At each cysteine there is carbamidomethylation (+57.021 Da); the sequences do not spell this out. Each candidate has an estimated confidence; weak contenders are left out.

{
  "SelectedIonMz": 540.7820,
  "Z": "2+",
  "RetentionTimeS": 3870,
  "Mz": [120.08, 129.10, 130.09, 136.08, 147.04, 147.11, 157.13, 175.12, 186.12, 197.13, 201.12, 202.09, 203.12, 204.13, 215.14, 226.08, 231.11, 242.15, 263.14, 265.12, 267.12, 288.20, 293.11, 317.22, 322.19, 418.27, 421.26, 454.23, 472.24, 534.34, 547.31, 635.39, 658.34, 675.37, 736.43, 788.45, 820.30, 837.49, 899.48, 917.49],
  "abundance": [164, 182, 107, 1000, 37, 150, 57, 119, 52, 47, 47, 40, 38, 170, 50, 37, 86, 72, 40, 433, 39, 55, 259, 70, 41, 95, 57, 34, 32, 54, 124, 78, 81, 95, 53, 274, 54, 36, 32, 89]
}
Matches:
#1 YELQETLGK (prob. 99%)
Formula: C48H77N11O17; Calculated monoisotopic mass: 1079.5499 Da; Intensity explained: 76%; Bond coverage: 8 of 8; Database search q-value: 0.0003; Protein match: NUAK family SNF1-like kinase 1 (NUAK1, O60285); Residues: 55-63
Identified fragments: y1-H2O at 129.10; y1-NH3 at 130.09; immonium Y at 136.08; y1 at 147.11; y2-H2O at 186.12; TL-H2O internal at 197.13; y4-NH3^2 at 201.12; y2 at 204.13; TL internal at 215.14; LQ internal at 242.15; a2 at 265.12; b2 at 293.11; y3 at 317.22; y4 at 418.27; LQET internal at 472.24; y5 at 547.31; y6-NH3 at 658.34; y6 at 675.37; y7 at 788.45; y8-H2O at 899.48; y8 at 917.49
Likely co-fragmented peptide: ENTTTIVFR, charge 2, m/z 540.79; its peaks: y1 at 175.12; y2 at 322.19; y3 at 421.26; y4 at 534.34; y5 at 635.39; y6 at 736.43

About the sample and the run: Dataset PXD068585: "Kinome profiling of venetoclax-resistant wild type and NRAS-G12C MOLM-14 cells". Species sampled: Homo sapiens. Conditions of this sample: strain: MOLM-14; material: cells; genotype: NRAS G12C; extract: multiplexed kinase inhibitor bead enrichment. The protease used was trypsin. Spectra from Q Exactive HF, fragmentation method HCD.